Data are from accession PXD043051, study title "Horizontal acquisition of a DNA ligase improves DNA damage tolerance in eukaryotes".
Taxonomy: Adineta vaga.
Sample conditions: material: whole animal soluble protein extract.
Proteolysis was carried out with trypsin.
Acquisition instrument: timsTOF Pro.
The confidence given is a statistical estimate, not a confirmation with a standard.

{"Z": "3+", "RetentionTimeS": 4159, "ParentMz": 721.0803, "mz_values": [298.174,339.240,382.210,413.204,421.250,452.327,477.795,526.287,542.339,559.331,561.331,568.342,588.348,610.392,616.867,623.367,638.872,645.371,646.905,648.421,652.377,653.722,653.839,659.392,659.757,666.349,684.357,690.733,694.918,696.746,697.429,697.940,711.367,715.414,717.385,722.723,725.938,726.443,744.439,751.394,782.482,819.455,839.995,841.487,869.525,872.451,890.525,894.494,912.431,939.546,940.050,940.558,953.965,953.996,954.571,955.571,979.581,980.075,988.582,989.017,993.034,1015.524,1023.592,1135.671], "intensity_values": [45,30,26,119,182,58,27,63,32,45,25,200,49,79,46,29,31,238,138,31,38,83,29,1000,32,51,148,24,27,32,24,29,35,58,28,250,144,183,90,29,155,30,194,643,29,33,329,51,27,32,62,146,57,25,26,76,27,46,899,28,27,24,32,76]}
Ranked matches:
- GQPVTDIGTPIKIPVGAATLGR (high, 99%)
Modified residues: none | Elemental formula: C96H165N27O29 | Monoisotopic mass: 2160.2267 Da | Error: -3.5 ppm | Share of listed intensity explained: 70% | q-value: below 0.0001 | Observed mass: 2160.219 Da | Order taken from the database: G1-Q2, P10-K12, A17-R22
Assignments: y20³⁺ = 659.392, y20²⁺ = 988.582, y9 = 841.487, y18²⁺ = 890.525, y7 = 645.371, y17²⁺ = 839.995, y15²⁺ isotope = 726.443, y9²⁺ = 421.250, y16²⁺ = 782.482, y15²⁺ = 725.938, y13²⁺ = 646.905, int. PVTD = 413.204, y8 = 744.439, int. PVTDI = 526.287, y19²⁺ = 940.050, p-NH3³⁺ = 715.414, y6 = 588.348, y20-NH3²⁺ = 980.075, int. PVT = 298.174, b7 = 711.367, int. PIK = 339.240, y10²⁺ = 477.795, y20-H2O²⁺ = 979.581, b4 = 382.210, y10 = 954.571, y14²⁺ = 697.429